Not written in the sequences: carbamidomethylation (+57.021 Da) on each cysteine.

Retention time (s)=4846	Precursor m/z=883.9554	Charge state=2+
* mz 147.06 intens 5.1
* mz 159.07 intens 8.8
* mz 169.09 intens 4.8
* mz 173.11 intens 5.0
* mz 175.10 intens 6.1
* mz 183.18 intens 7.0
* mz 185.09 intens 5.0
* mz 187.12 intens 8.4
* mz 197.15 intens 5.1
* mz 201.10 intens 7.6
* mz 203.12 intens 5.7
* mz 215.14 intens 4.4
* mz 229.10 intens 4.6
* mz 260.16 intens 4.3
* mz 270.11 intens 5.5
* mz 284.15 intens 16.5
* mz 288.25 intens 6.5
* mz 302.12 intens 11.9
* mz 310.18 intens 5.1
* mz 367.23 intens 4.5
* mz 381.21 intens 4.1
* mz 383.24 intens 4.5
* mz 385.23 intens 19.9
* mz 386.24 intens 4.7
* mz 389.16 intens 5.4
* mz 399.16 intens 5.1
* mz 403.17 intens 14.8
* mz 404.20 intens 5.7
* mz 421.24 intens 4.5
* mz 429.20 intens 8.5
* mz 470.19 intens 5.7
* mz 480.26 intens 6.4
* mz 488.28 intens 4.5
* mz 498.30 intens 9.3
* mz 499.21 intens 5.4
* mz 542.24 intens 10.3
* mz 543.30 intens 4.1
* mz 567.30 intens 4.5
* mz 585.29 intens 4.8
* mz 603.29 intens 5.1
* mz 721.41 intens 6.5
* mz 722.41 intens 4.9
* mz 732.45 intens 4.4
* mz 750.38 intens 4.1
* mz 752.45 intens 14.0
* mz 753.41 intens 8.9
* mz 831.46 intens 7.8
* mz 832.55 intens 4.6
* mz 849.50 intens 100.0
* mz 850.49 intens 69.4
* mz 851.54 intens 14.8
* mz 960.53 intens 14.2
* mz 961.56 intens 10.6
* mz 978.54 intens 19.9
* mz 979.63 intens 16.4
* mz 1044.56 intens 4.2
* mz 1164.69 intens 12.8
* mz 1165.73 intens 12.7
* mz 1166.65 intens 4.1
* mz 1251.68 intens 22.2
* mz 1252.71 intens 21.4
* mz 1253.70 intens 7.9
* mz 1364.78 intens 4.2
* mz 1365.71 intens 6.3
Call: DSVTLSWEPPLID(-18.01)GGAK [very likely]
Chemical formula: C80H123N19O26
Monoisotopic mass: 1765.8887 Da
Mass error: +4.3 ppm
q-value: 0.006
Protein match: Titin (TTN, Q8WZ42)
Protein positions: 26140-26156
Taxon: Homo sapiens
Precursor neutral mass: 1765.896 Da
Order not shown by the fragments: D1-S2, P10-L11, D13-A16
Interpreted peaks: [(147.06, "y_1+"), (159.07, "imm(W)"), (175.10, "a_2+"), (185.09, "b_2-H2O+"), (201.10, "y_2-NH3+"), (203.12, "b_2+"), (284.15, "b_3-H2O+"), (302.12, "b_3+"), (385.23, "b_4-H2O+"), (386.24, "b_4-H2O+ 13C"), (403.17, "b_4+"), (404.20, "b_4+ 13C"), (429.20, "y_5+"), (488.28, "a_5+"), (498.30, "b_5-H2O+"), (542.24, "y_6+"), (543.30, "y_6+ 13C"), (585.29, "b_6-H2O+"), (603.29, "b_6+"), (752.45, "y_8+"), (753.41, "y_8+ 13C"), (831.46, "y_9-H2O+"), (849.50, "y_9+"), (850.49, "y_9+ 13C"), (960.53, "y_10-H2O+"), (961.56, "y_10-H2O+ 13C"), (978.54, "y_10+"), (1164.69, "y_11+"), (1251.68, "y_12+"), (1252.71, "y_12+ 13C"), (1364.78, "y_13+")]

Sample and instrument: Species: Homo sapiens. Conditions of this sample: material: skeletal muscle biopsy; clinical group: healthy (no neuromuscular disorder); extract: whole tissue protein lysate, tryptic digest. Peptides were produced with trypsin as the protease. Fragmentation: HCD; instrument: Orbitrap Fusion Lumos. Fragment tolerance: 0.5 m/z.